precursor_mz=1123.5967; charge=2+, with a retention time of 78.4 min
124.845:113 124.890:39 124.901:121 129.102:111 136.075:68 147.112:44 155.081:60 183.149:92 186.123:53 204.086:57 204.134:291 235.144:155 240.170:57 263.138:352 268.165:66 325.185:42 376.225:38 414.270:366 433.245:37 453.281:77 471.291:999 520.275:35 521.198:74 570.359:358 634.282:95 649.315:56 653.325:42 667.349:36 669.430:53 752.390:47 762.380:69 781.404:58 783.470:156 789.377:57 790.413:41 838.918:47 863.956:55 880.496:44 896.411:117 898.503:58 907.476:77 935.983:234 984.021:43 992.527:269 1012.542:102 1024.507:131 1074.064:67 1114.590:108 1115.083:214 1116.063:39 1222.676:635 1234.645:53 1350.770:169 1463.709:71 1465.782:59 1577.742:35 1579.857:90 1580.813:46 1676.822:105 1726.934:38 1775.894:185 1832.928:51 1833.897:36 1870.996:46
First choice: VYIGSFNDKPINDNVVGPIGK [almost certain, 99%]
Calculated mass: 2245.1743 Da; Intensity explained: 86%; Backbone bonds with an ion: 18 of 20; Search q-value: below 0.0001; Order taken from the database: P10-I11, P18-I19
Fragment ions: y1-H2O = 129.102; imm. Y = 136.075; y1 = 147.112; int GP = 155.081; y2-H2O = 186.123; y2 = 204.134; a2 = 235.144; b2 = 263.138; int GPI = 268.165; int PIN = 325.185; b3 = 376.225; y4 = 414.270; b4 = 433.245; int KPIN = 453.281; y5 = 471.291; b5 = 520.275; y6 = 570.359; int PINDNV = 653.325; b6 = 667.349; y7 = 669.430; y8 = 783.470; b14++ = 789.377; y15++ = 790.413; b15++ = 838.918; y16++ = 863.956; y9-H2O = 880.496; b8 = 896.411; y9 = 898.503; y17++ = 907.476; y18++ = 935.983; y19-NH3++ = 984.021; y19++ = 992.527; y10 = 1012.542; b9 = 1024.507; y20++ = 1074.064; p-H2O++ = 1114.590; p-NH3++ = 1115.083; y12 = 1222.676; b11 = 1234.645; y13 = 1350.770; b13 = 1463.709; y14 = 1465.782; b14 = 1577.742; y15 = 1579.857; b15 = 1676.822; b16 = 1775.894; b17 = 1832.928

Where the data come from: Species: Marchantia polymorpha. Sample conditions: run type: fraction series; material: thallus with rhizoids; pooled conditions: Tak-1, Tak-2, Mpfer-1, Mpmri-1; extract: strong cation exchange fractionation; fraction: SCX fraction 8. The protein sample was treated with trypsin for digestion. The fragmentation method was HCD, and the measurements were made on Q Exactive Plus.